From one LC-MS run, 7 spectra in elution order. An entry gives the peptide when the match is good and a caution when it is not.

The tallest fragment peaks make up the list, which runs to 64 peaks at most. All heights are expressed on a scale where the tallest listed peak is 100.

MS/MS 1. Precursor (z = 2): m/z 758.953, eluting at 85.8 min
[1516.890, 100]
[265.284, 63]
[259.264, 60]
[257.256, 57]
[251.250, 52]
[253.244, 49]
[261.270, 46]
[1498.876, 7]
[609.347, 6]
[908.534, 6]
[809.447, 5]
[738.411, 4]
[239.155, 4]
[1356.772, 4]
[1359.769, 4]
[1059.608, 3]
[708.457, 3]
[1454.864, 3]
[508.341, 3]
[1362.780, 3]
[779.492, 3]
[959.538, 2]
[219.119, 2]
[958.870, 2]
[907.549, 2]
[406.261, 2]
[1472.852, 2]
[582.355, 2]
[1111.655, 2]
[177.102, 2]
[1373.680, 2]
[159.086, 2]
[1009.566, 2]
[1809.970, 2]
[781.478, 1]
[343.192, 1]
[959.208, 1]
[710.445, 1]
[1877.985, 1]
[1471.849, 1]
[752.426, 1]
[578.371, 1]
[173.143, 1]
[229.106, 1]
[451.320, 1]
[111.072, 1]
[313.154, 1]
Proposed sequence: (+304.21)-TGFQAVTGK(+304.21) (prob. 90%)
Neutral mass: 1515.891 Da
Peak assignments:
[1516.890, 100] <precursor>
[265.284, 63] <n/a>
[259.264, 60] <n/a>
[257.256, 57] <n/a>
[251.250, 52] <n/a>
[253.244, 49] <n/a>
[261.270, 46] <n/a>
[1498.876, 7] <n/a>
[609.347, 6] <n/a>
[908.534, 6] <n/a>
[809.447, 5] <b5>
[738.411, 4] <b4>
[239.155, 4] <n/a>
[1356.772, 4] <n/a>
[1359.769, 4] <n/a>
[1059.608, 3] <n/a>
[708.457, 3] <y4>
[1454.864, 3] <n/a>
[508.341, 3] <y2>
[1362.780, 3] <n/a>
[779.492, 3] <y5>
[959.538, 2] <n/a>
[219.119, 2] <n/a>
[958.870, 2] <n/a>
[907.549, 2] <y6>
[406.261, 2] <b1>
[1472.852, 2] <n/a>
[582.355, 2] <a3>
[1111.655, 2] <y8>
[177.102, 2] <n/a>
[1373.680, 2] <n/a>
[159.086, 2] <n/a>
[1009.566, 2] <b7>
[1809.970, 2] <n/a>
[781.478, 1] <n/a>
[343.192, 1] <n/a>
[959.208, 1] <n/a>
[710.445, 1] <n/a>
[1877.985, 1] <n/a>
[1471.849, 1] <n/a>
[752.426, 1] <n/a>
[578.371, 1] <n/a>
[173.143, 1] <n/a>
[229.106, 1] <n/a>
[451.320, 1] <y1>
[111.072, 1] <n/a>
[313.154, 1] <n/a>

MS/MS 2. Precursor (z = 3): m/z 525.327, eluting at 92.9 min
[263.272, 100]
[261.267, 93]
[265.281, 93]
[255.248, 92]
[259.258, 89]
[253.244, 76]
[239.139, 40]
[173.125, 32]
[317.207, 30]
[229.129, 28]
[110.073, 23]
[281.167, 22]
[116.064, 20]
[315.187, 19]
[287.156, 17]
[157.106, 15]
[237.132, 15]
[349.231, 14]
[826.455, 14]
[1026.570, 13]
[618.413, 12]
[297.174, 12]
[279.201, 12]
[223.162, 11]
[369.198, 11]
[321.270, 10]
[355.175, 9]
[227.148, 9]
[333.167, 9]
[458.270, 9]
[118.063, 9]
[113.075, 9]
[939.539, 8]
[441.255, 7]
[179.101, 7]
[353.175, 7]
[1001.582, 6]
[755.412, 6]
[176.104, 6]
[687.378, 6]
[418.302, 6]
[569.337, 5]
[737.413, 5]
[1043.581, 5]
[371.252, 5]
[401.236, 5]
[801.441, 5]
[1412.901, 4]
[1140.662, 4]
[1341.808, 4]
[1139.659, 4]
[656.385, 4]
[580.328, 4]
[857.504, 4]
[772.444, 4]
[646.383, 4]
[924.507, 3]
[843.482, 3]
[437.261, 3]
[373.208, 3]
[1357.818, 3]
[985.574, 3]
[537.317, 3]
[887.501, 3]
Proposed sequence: (+304.21)-LLSIAGTRPSVR (prob. 90%)
Neutral mass: 1572.959 Da
Peak assignments:
[263.272, 100] <n/a>
[261.267, 93] <n/a>
[265.281, 93] <n/a>
[255.248, 92] <n/a>
[259.258, 89] <n/a>
[253.244, 76] <n/a>
[239.139, 40] <n/a>
[173.125, 32] <n/a>
[317.207, 30] <n/a>
[229.129, 28] <n/a>
[110.073, 23] <n/a>
[281.167, 22] <n/a>
[116.064, 20] <n/a>
[315.187, 19] <n/a>
[287.156, 17] <n/a>
[157.106, 15] <n/a>
[237.132, 15] <n/a>
[349.231, 14] <n/a>
[826.455, 14] <y8-NH3>
[1026.570, 13] <y10-NH3>
[618.413, 12] <b3>
[297.174, 12] <n/a>
[279.201, 12] <n/a>
[223.162, 11] <n/a>
[369.198, 11] <n/a>
[321.270, 10] <n/a>
[355.175, 9] <n/a>
[227.148, 9] <n/a>
[333.167, 9] <n/a>
[458.270, 9] <y4>
[118.063, 9] <n/a>
[113.075, 9] <n/a>
[939.539, 8] <y9-NH3>
[441.255, 7] <n/a>
[179.101, 7] <n/a>
[353.175, 7] <n/a>
[1001.582, 6] <n/a>
[755.412, 6] <y7-NH3>
[176.104, 6] <n/a>
[687.378, 6] <n/a>
[418.302, 6] <b1>
[569.337, 5] <n/a>
[737.413, 5] <n/a>
[1043.581, 5] <y10>
[371.252, 5] <n/a>
[401.236, 5] <n/a>
[801.441, 5] <n/a>
[1412.901, 4] <n/a>
[1140.662, 4] <y11-NH3 isotope>
[1341.808, 4] <n/a>
[1139.659, 4] <y11-NH3>
[656.385, 4] <n/a>
[580.328, 4] <n/a>
[857.504, 4] <n/a>
[772.444, 4] <y7>
[646.383, 4] <n/a>
[924.507, 3] <n/a>
[843.482, 3] <y8>
[437.261, 3] <n/a>
[373.208, 3] <n/a>
[1357.818, 3] <n/a>
[985.574, 3] <n/a>
[537.317, 3] <n/a>
[887.501, 3] <n/a>

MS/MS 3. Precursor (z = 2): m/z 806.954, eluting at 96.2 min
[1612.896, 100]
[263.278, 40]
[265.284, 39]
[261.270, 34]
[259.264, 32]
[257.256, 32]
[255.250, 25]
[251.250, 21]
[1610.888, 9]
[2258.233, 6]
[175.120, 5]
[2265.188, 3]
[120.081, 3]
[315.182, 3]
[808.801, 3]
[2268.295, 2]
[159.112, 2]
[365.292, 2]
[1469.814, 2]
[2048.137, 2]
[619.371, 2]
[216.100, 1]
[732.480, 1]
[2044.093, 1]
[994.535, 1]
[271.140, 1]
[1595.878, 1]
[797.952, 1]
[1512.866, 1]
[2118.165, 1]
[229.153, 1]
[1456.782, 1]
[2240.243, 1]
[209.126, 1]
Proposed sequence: (+304.21)-SQVLFSVSQSAR (prob. 60%); other (prob. 40%)
Neutral mass: 1611.893 Da
Peak assignments:
[1612.896, 100] <precursor>
[263.278, 40] <n/a>
[265.284, 39] <n/a>
[261.270, 34] <n/a>
[259.264, 32] <n/a>
[257.256, 32] <n/a>
[255.250, 25] <n/a>
[251.250, 21] <n/a>
[1610.888, 9] <n/a>
[2258.233, 6] <n/a>
[175.120, 5] <y1>
[2265.188, 3] <n/a>
[120.081, 3] <imm F>
[315.182, 3] <y3-H2O>
[808.801, 3] <n/a>
[2268.295, 2] <n/a>
[159.112, 2] <n/a>
[365.292, 2] <n/a>
[1469.814, 2] <n/a>
[2048.137, 2] <n/a>
[619.371, 2] <b3>
[216.100, 1] <n/a>
[732.480, 1] <n/a>
[2044.093, 1] <n/a>
[994.535, 1] <y9>
[271.140, 1] <n/a>
[1595.878, 1] <n/a>
[797.952, 1] <precursor-H2O^2>
[1512.866, 1] <n/a>
[2118.165, 1] <n/a>
[229.153, 1] <n/a>
[1456.782, 1] <n/a>
[2240.243, 1] <n/a>
[209.126, 1] <n/a>

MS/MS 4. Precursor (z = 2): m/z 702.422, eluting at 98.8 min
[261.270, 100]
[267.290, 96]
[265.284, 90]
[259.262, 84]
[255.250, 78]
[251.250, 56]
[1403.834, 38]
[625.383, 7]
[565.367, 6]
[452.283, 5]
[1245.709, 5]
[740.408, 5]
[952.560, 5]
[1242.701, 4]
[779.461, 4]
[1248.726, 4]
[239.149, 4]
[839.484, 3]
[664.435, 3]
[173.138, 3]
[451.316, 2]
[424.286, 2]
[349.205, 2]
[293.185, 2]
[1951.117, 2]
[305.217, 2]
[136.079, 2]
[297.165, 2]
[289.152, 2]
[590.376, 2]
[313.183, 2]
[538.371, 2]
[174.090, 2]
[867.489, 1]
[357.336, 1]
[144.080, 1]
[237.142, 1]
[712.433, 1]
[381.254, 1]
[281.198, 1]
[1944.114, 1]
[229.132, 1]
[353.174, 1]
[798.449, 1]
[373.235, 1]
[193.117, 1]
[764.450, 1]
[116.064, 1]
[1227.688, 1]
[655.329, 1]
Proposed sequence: (+304.21)-FLVDSSK(+304.21) (prob. 90%)
Neutral mass: 1402.829 Da
Peak assignments:
[261.270, 100] <n/a>
[267.290, 96] <n/a>
[265.284, 90] <n/a>
[259.262, 84] <n/a>
[255.250, 78] <n/a>
[251.250, 56] <n/a>
[1403.834, 38] <precursor>
[625.383, 7] <y3>
[565.367, 6] <b2>
[452.283, 5] <b1>
[1245.709, 5] <n/a>
[740.408, 5] <y4>
[952.560, 5] <y6>
[1242.701, 4] <n/a>
[779.461, 4] <b4>
[1248.726, 4] <n/a>
[239.149, 4] <n/a>
[839.484, 3] <y5>
[664.435, 3] <b3>
[173.138, 3] <n/a>
[451.316, 2] <y1>
[424.286, 2] <a1>
[349.205, 2] <n/a>
[293.185, 2] <n/a>
[1951.117, 2] <n/a>
[305.217, 2] <n/a>
[136.079, 2] <n/a>
[297.165, 2] <n/a>
[289.152, 2] <n/a>
[590.376, 2] <n/a>
[313.183, 2] <n/a>
[538.371, 2] <n/a>
[174.090, 2] <n/a>
[867.489, 1] <n/a>
[357.336, 1] <n/a>
[144.080, 1] <n/a>
[237.142, 1] <n/a>
[712.433, 1] <n/a>
[381.254, 1] <n/a>
[281.198, 1] <n/a>
[1944.114, 1] <n/a>
[229.132, 1] <n/a>
[353.174, 1] <n/a>
[798.449, 1] <n/a>
[373.235, 1] <n/a>
[193.117, 1] <n/a>
[764.450, 1] <n/a>
[116.064, 1] <n/a>
[1227.688, 1] <n/a>
[655.329, 1] <n/a>

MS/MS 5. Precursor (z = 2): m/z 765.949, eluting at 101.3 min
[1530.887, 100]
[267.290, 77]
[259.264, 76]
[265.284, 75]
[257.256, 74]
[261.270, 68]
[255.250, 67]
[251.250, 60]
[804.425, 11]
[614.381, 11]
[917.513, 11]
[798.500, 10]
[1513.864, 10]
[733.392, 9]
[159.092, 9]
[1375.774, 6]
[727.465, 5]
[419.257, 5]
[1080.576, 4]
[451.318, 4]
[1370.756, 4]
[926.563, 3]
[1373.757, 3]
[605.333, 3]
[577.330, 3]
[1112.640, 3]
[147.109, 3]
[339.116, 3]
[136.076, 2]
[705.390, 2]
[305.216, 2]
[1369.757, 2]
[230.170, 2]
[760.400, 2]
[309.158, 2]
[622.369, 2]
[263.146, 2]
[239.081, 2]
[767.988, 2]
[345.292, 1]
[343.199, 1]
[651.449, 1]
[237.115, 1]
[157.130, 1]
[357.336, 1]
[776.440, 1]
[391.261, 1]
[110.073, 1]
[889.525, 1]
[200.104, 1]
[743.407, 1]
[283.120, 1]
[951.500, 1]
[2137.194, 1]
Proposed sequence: (+304.21)-NWQAIYK(+304.21) (prob. 90%)
Neutral mass: 1529.883 Da
Peak assignments:
[1530.887, 100] <precursor>
[267.290, 77] <n/a>
[259.264, 76] <n/a>
[265.284, 75] <n/a>
[257.256, 74] <n/a>
[261.270, 68] <n/a>
[255.250, 67] <n/a>
[251.250, 60] <n/a>
[804.425, 11] <b4>
[614.381, 11] <y2>
[917.513, 11] <b5>
[798.500, 10] <y4>
[1513.864, 10] <n/a>
[733.392, 9] <b3>
[159.092, 9] <imm W>
[1375.774, 6] <n/a>
[727.465, 5] <y3>
[419.257, 5] <b1>
[1080.576, 4] <b6>
[451.318, 4] <y1>
[1370.756, 4] <n/a>
[926.563, 3] <y5>
[1373.757, 3] <n/a>
[605.333, 3] <b2>
[577.330, 3] <n/a>
[1112.640, 3] <y6>
[147.109, 3] <n/a>
[339.116, 3] <n/a>
[136.076, 2] <imm Y>
[705.390, 2] <n/a>
[305.216, 2] <cleaved tag>
[1369.757, 2] <n/a>
[230.170, 2] <n/a>
[760.400, 2] <n/a>
[309.158, 2] <n/a>
[622.369, 2] <n/a>
[263.146, 2] <n/a>
[239.081, 2] <n/a>
[767.988, 2] <n/a>
[345.292, 1] <n/a>
[343.199, 1] <n/a>
[651.449, 1] <n/a>
[237.115, 1] <n/a>
[157.130, 1] <n/a>
[357.336, 1] <n/a>
[776.440, 1] <a4>
[391.261, 1] <a1>
[110.073, 1] <n/a>
[889.525, 1] <n/a>
[200.104, 1] <n/a>
[743.407, 1] <n/a>
[283.120, 1] <n/a>
[951.500, 1] <n/a>
[2137.194, 1] <n/a>

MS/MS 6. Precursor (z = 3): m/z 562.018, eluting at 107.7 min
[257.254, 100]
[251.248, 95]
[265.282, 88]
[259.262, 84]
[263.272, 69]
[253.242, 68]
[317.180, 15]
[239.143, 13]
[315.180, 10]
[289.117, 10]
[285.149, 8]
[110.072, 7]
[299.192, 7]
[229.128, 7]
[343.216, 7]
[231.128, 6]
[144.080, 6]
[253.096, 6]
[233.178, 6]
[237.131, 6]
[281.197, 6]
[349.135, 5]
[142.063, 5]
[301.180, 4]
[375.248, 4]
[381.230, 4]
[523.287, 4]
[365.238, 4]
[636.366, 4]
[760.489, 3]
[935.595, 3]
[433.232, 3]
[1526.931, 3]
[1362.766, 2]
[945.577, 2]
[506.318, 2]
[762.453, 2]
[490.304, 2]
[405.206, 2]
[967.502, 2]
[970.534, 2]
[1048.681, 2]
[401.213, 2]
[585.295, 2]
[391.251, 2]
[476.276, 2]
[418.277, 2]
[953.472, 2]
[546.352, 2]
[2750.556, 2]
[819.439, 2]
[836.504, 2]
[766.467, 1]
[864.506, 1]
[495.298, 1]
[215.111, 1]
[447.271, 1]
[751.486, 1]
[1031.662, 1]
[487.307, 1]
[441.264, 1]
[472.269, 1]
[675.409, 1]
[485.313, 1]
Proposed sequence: (+304.21)-SMLLSAIGK(+304.21)R (prob. 90%)
Neutral mass: 1683.032 Da
Peak assignments:
[257.254, 100] <n/a>
[251.248, 95] <n/a>
[265.282, 88] <n/a>
[259.262, 84] <n/a>
[263.272, 69] <n/a>
[253.242, 68] <n/a>
[317.180, 15] <n/a>
[239.143, 13] <n/a>
[315.180, 10] <n/a>
[289.117, 10] <n/a>
[285.149, 8] <n/a>
[110.072, 7] <n/a>
[299.192, 7] <n/a>
[229.128, 7] <n/a>
[343.216, 7] <n/a>
[231.128, 6] <n/a>
[144.080, 6] <n/a>
[253.096, 6] <n/a>
[233.178, 6] <n/a>
[237.131, 6] <n/a>
[281.197, 6] <n/a>
[349.135, 5] <n/a>
[142.063, 5] <n/a>
[301.180, 4] <n/a>
[375.248, 4] <n/a>
[381.230, 4] <n/a>
[523.287, 4] <b2>
[365.238, 4] <n/a>
[636.366, 4] <b3>
[760.489, 3] <y4-NH3>
[935.595, 3] <y6>
[433.232, 3] <n/a>
[1526.931, 3] <n/a>
[1362.766, 2] <n/a>
[945.577, 2] <n/a>
[506.318, 2] <n/a>
[762.453, 2] <n/a>
[490.304, 2] <n/a>
[405.206, 2] <n/a>
[967.502, 2] <n/a>
[970.534, 2] <n/a>
[1048.681, 2] <y7>
[401.213, 2] <n/a>
[585.295, 2] <n/a>
[391.251, 2] <n/a>
[476.276, 2] <n/a>
[418.277, 2] <n/a>
[953.472, 2] <n/a>
[546.352, 2] <n/a>
[2750.556, 2] <n/a>
[819.439, 2] <n/a>
[836.504, 2] <n/a>
[766.467, 1] <n/a>
[864.506, 1] <n/a>
[495.298, 1] <a2>
[215.111, 1] <n/a>
[447.271, 1] <n/a>
[751.486, 1] <n/a>
[1031.662, 1] <y7-NH3>
[487.307, 1] <n/a>
[441.264, 1] <n/a>
[472.269, 1] <n/a>
[675.409, 1] <n/a>
[485.313, 1] <n/a>

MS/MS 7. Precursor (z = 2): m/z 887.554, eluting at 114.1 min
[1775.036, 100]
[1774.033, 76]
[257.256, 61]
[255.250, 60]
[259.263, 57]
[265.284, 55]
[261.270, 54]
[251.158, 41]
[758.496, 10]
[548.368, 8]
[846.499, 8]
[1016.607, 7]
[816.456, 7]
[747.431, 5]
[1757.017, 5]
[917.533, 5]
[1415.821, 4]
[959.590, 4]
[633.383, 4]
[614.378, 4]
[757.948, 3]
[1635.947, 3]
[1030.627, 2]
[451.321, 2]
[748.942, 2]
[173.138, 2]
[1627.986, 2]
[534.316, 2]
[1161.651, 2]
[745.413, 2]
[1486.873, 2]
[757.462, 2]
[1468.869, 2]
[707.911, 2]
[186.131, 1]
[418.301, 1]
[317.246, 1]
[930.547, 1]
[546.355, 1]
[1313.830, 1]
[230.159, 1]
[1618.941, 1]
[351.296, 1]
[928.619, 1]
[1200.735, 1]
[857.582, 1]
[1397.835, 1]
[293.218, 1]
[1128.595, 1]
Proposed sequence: (+304.21)-LQSNVAVPIPK(+304.21) (prob. 90%)
Neutral mass: 1773.093 Da
Peak assignments:
[1775.036, 100] <n/a>
[1774.033, 76] <n/a>
[257.256, 61] <n/a>
[255.250, 60] <n/a>
[259.263, 57] <n/a>
[265.284, 55] <n/a>
[261.270, 54] <n/a>
[251.158, 41] <n/a>
[758.496, 10] <y4>
[548.368, 8] <y2>
[846.499, 8] <b5>
[1016.607, 7] <b7>
[816.456, 7] <n/a>
[747.431, 5] <b4>
[1757.017, 5] <n/a>
[917.533, 5] <b6>
[1415.821, 4] <n/a>
[959.590, 4] <n/a>
[633.383, 4] <b3>
[614.378, 4] <n/a>
[757.948, 3] <n/a>
[1635.947, 3] <n/a>
[1030.627, 2] <n/a>
[451.321, 2] <y1>
[748.942, 2] <n/a>
[173.138, 2] <n/a>
[1627.986, 2] <n/a>
[534.316, 2] <n/a>
[1161.651, 2] <n/a>
[745.413, 2] <n/a>
[1486.873, 2] <n/a>
[757.462, 2] <n/a>
[1468.869, 2] <n/a>
[707.911, 2] <n/a>
[186.131, 1] <n/a>
[418.301, 1] <b1>
[317.246, 1] <n/a>
[930.547, 1] <n/a>
[546.355, 1] <b2>
[1313.830, 1] <n/a>
[230.159, 1] <n/a>
[1618.941, 1] <n/a>
[351.296, 1] <n/a>
[928.619, 1] <y6>
[1200.735, 1] <n/a>
[857.582, 1] <y5>
[1397.835, 1] <n/a>
[293.218, 1] <n/a>
[1128.595, 1] <n/a>

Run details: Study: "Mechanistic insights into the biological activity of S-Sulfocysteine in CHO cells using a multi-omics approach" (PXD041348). The analysed material came from Cricetulus griseus. The sample: run type: fraction series; strain: CHO-K1 GS; material: cells; extract: tryptic peptides, high pH reversed-phase fraction; fraction: fraction 4. Protein cleavage by trypsin. MS/MS acquired on timsTOF Pro.